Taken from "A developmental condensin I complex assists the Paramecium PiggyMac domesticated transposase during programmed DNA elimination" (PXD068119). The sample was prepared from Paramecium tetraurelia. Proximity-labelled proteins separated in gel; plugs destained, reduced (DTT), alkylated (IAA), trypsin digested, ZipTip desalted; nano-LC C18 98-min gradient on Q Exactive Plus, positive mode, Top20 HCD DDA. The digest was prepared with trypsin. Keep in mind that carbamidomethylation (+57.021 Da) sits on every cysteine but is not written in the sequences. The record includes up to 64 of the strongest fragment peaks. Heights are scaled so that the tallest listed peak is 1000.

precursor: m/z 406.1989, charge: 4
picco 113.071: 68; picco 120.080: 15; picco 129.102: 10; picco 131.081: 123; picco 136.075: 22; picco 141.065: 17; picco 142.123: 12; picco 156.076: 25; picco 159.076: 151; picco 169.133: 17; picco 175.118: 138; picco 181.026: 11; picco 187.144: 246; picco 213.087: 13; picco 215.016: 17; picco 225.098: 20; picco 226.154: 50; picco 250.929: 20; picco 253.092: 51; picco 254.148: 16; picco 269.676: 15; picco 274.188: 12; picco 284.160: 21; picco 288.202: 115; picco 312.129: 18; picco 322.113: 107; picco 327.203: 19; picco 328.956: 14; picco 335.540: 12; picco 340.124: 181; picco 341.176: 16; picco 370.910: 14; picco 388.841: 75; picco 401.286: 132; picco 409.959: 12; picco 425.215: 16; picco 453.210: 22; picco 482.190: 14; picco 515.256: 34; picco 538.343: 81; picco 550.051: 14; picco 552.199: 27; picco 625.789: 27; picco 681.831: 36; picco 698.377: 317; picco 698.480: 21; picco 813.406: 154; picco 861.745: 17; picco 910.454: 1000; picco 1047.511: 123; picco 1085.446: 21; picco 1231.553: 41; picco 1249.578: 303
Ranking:
1. TGTISDHPDCHLIR | confident
PTMs: only the fixed ones
Molecular formula: C67H108N22O23S
Theoretical neutral mass: 1620.7678 Da
Error: -0.8 ppm
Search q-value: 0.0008
Observed mass: 1620.766 Da
Peak assignments: y1 = 175.12 | y2 = 288.20 | y3 = 401.29 | y4 = 538.34 | y4(2+) = 269.68 | y5 = 698.38 | y6 = 813.41 | y7 = 910.45 | y8 = 1047.51 | y10 = 1249.58 | y11(2+) = 681.83 | b2 = 159.08 | y5-NH3(2+) = 341.18 | y8-H2O(2+) = 515.26 | y10-H2O = 1231.55 | b2-H2O = 141.07 | a2 = 131.08 | int(PD) = 213.09 | int(DH-CO) = 225.10 | int(DH) = 253.09 | int(SDH-H2O) = 322.11 | int(SDH) = 340.12 | int(ISDH) = 453.21